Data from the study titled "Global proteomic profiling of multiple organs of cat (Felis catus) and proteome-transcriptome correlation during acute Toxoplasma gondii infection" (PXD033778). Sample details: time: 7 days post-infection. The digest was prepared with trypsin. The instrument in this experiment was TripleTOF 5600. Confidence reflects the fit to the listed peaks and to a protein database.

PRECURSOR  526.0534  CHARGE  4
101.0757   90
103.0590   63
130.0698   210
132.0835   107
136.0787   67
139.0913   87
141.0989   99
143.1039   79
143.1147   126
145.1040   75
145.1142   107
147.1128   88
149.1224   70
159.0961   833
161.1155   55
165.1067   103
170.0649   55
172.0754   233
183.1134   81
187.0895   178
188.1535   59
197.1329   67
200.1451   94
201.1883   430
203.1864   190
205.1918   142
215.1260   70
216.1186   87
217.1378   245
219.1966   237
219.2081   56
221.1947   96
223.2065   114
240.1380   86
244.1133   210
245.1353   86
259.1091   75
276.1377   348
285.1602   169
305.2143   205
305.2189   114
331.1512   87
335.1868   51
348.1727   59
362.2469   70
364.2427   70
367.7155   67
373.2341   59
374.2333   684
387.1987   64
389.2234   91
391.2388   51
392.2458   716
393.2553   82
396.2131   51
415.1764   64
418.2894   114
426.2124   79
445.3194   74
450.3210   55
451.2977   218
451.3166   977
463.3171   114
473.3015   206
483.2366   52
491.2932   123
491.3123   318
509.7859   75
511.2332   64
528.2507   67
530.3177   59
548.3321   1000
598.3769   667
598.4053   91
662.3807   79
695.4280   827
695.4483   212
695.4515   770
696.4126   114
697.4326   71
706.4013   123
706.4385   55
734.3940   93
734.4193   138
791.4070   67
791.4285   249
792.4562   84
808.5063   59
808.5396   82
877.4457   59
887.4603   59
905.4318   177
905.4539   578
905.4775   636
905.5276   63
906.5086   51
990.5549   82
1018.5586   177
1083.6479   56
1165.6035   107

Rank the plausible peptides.
[iTRAQ8plex]-SVGWGNIFQLPFK[iTRAQ8plex] [99%]

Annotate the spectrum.
y1 451.3166 | y2 598.3769 | y3 695.4483 | y6 1083.6479 | y10++++ 389.2234 | b1 392.2458 | b2 491.3123 | b3 548.3321 | b4 734.4193 | b5 791.4285 | b6 905.4775 | b7 1018.5586 | b2-H2O 473.3015 | b3-H2O 530.3177 | b6-H2O 887.4603 | a1 364.2427 | a2 463.3171 | whole tag 305.2143